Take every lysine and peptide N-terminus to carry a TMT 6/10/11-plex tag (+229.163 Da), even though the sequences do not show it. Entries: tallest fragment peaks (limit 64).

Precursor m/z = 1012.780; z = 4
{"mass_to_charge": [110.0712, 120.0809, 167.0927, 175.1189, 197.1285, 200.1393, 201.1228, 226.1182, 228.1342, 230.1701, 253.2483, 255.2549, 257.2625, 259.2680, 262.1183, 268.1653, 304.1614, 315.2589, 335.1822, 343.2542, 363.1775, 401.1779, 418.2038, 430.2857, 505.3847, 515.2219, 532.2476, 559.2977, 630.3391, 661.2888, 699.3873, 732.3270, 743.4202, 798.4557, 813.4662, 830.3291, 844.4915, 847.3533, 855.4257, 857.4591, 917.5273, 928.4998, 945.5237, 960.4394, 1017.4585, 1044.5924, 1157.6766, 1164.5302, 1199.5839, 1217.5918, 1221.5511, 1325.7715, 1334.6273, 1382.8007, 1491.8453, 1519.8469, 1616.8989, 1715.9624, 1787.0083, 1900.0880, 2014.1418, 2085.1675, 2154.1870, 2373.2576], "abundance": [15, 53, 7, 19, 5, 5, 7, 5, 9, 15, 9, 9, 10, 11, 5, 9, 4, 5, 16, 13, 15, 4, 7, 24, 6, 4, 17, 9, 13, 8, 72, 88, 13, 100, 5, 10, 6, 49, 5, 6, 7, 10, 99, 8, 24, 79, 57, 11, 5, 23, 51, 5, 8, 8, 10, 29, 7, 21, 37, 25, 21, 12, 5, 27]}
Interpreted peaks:
110.0712	imm. H
120.0809	imm. F
175.1189	y(1)
197.1285	internal-PV
200.1393	internal-IN-CO
226.1182	internal-PAG
228.1342	internal-IN
230.1701	whole tag
262.1183	internal-GFG
268.1653	internal-PVA
304.1614	y(2)
315.2589	a(1)
343.2542	b(1)
363.1775	internal-PAGH
401.1779	y(3)-NH3
418.2038	y(3)
430.2857	b(2)
515.2219	y(4)-NH3
532.2476	y(4)
559.2977	internal-PAGHPV
661.2888	y(5)
699.3873	b(5)
732.3270	y(6)
798.4557	b(6)
830.3291	y(7)-NH3
847.3533	y(7)
917.5273	a(7)
945.5237	b(7)
960.4394	y(8)
1017.4585	y(9)
1044.5924	b(8)
1157.6766	b(9)
1164.5302	y(10)
1221.5511	y(11)
1325.7715	b(11)
1334.6273	y(12)
1491.8453	a(13)
1519.8469	b(13)
1616.8989	b(14)
1715.9624	b(15)
1787.0083	b(16)
1900.0880	b(17)
2014.1418	b(18)
2085.1675	b(19)
2154.1870	b(20)-H2O
Shortlist:
  LSPGDVFVIPAGHPVAINASSDLNLIGFGIN[+0.9840]AENNER, probability 0.99
Formula: C177[13C]4H284N47[15N]O57 | Matched intensity: 85% | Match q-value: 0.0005 | Precursor neutral mass: 4047.091 Da

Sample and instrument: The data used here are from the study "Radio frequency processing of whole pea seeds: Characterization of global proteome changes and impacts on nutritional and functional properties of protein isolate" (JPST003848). The sample was taken from Lathyrus oleraceus subsp. oleraceus. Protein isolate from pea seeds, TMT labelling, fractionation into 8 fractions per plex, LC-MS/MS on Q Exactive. Conditions of this sample: material: seed protein isolate. The digest was prepared with trypsin. Which instrument? Q Exactive.